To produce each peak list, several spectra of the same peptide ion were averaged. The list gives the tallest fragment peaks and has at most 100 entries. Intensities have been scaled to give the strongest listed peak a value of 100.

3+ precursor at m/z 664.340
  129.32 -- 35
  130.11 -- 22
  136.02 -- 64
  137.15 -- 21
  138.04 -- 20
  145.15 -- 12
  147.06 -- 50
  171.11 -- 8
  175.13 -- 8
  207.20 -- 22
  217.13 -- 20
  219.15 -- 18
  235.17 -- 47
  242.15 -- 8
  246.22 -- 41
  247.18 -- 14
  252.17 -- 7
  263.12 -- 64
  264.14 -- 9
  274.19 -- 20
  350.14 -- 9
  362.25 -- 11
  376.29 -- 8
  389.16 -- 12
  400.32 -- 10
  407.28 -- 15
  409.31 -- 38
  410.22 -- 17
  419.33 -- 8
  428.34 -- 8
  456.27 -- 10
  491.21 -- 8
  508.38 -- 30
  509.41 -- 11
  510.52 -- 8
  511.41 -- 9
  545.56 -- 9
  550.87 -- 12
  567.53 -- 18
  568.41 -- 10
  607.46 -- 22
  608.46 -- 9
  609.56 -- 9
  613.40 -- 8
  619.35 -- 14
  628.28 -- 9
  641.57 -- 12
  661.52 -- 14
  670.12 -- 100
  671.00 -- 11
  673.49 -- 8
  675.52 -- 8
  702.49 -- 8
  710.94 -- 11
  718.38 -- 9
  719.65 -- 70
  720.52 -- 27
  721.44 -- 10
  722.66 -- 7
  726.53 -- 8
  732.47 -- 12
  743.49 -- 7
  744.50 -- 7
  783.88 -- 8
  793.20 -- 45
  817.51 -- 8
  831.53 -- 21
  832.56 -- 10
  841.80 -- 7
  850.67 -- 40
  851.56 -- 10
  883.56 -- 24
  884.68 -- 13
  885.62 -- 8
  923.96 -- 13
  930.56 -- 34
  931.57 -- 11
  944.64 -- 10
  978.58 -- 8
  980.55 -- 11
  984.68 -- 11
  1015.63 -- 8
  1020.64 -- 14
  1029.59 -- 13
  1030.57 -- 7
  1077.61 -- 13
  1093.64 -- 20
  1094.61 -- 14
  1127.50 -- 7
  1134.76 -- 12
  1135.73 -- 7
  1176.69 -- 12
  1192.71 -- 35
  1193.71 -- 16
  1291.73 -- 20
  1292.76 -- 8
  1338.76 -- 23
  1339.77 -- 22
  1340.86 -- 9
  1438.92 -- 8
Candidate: GSFDFVGFNHYIVVYVK [99%]
Mods: none | Formula: C98H135N21O24 | Theoretical neutral mass: 1989.9989 Da | Matched intensity: 44%
Ion assignments:
| m/z | ion |
|---|---|
| 147.06 | y(1) |
| 246.22 | y(2) |
| 409.31 | y(3) |
| 508.38 | y(4) |
| 607.46 | y(5) |
| 720.52 | y(6) |
| 883.56 | y(7) |
| 1020.64 | y(8) |
| 1134.76 | y(9) |
| 641.57 | y(10)(2+) |
| 1338.76 | y(11) |
| 670.12 | y(11)(2+) |
| 719.65 | y(12)(2+) |
| 793.20 | y(13)(2+) |
| 850.67 | y(14)(2+) |
| 923.96 | y(15)(2+) |
| 145.15 | b(2) |
| 407.28 | b(4) |
| 702.49 | y(6)-H2O |
| 274.19 | b(3)-H2O |
| 389.16 | b(4)-H2O |
| 136.02 | Imm-Y |
| 509.41 | y(4) isotope |
| 608.46 | y(5) isotope |
| 721.44 | y(6) isotope |
| 884.68 | y(7) isotope |
| 1135.73 | y(9) isotope |
| 1339.77 | y(11) isotope |

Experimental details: Biological source: Zea mays. MS2 fragmentation method: HCD. Low-resolution MS/MS; allow 0.5 m/z on fragment masses.